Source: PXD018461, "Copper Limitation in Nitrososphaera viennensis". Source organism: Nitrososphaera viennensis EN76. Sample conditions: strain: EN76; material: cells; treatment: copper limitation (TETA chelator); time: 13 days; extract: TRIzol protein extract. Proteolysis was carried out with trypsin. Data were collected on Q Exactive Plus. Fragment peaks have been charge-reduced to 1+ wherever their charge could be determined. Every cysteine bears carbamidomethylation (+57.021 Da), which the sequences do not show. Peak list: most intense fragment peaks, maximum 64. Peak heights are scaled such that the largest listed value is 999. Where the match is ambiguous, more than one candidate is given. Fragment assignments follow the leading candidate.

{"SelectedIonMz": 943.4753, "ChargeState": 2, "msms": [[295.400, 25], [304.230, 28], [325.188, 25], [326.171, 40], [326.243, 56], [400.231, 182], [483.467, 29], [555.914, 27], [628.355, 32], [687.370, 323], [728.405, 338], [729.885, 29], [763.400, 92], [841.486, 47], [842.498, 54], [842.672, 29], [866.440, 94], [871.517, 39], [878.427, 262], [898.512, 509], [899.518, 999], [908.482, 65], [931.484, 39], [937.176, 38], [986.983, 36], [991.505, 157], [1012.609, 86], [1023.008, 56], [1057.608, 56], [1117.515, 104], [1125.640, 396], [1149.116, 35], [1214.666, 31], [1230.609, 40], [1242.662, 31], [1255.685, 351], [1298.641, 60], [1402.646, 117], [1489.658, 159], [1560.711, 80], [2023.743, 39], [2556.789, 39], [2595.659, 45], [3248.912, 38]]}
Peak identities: y9 1117.515 | y10 1230.609 | y12 1402.646 | y13 1489.658 | y14 1560.711 | b3 326.243 | y16-NH3(2+) 878.427
Peptide: IVLASGDIEESFYDTVK
P(correct): 90%
Elemental formula: C85H132N18O30 | Theoretical neutral mass: 1884.9357 Da | Precursor error: +0.2 ppm | Matched intensity: 15% | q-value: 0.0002 | Protein match: 2-oxoacid oxidoreductase (ferredoxin) (NVIE_029480, A0A060HUY1) | Residues: 384-400 | Observed mass: 1884.936 Da | Order taken from the database: I1-L3, G6-D7, E9-K17